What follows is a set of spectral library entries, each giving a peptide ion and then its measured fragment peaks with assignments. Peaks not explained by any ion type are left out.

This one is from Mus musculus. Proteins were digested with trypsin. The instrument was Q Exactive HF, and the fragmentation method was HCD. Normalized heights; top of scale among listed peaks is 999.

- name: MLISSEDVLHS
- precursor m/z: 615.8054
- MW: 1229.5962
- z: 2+
# Mass RA label
1 173.129 82 int. IS-CO
2 199.181 56 int. LI-CO
3 201.123 58 int. IS
4 217.137 999 a2
5 225.098 112 y2-H2O
6 227.175 22 int. LI
7 243.109 311 y2
8 245.132 386 b2
9 251.150 72 int. LH
10 332.108 27 int. SED
11 338.180 42 y3-H2O
12 356.193 98 y3
13 358.215 36 b3
14 419.140 34 int. SSED
15 455.263 28 y4
16 570.285 28 y5
17 681.320 24 y6-H2O
18 768.349 46 y7-H2O
19 786.365 54 y7
20 855.381 28 y8-H2O
21 873.395 154 y8
22 986.478 73 y9
$$$$
Reliability: 99%

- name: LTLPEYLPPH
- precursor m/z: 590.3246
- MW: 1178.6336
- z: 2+
# Mass RA label
1 136.076 222 imm. Y
2 156.077 499 y1
3 187.144 193 a2
4 197.128 321 b2-H2O
5 215.139 156 b2
6 235.118 59 y2-H2O
7 253.130 150 y2
8 310.212 95 b3-H2O
9 350.182 999 y3
10 390.166 127 int. PEY
11 426.716 172 y7(2+)
12 463.266 53 y4
13 600.300 43 int. PEYLP
14 626.330 38 y5
15 755.374 38 y6
16 852.424 90 y7
$$$$
Reliability: 99%